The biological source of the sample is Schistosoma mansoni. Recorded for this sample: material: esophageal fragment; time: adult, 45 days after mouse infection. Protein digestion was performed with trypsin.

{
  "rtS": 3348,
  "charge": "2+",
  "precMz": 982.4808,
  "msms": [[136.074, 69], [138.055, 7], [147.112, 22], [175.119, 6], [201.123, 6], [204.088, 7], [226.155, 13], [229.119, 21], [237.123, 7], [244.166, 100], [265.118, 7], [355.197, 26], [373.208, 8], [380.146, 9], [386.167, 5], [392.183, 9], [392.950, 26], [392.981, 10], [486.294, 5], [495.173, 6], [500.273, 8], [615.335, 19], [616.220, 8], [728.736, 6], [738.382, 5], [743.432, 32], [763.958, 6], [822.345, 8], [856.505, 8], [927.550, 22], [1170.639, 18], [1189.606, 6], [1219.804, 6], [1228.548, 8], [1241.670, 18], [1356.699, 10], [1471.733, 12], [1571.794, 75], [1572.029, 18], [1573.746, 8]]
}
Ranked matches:
  LDYTDDANEAIKEIEPK [secure, 99%]
Elemental formula: C85H134N20O33 | Calculated monoisotopic mass: 1962.9422 Da | Share of listed intensity explained: 70% | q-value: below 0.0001 | Precursor neutral mass: 1962.947 Da | Order taken from the database: L1-D2, N8-E9
Marked peaks:
136.07 imm. Y
147.11 y1
201.12 a2
226.16 y2-H2O
229.12 b2
237.12 internal-YT-CO
244.17 y2
265.12 internal-YT
355.20 y3-H2O
373.21 y3
380.15 internal-DYT
386.17 internal-ANEA
392.18 b3
486.29 y4
495.17 internal-DYTD
500.27 internal-KEIE
615.34 y5
743.43 y6
856.51 y7
927.55 y8
1170.64 y10
1241.67 y11
1356.70 y12
1471.73 y13
1573.75 b14-H2O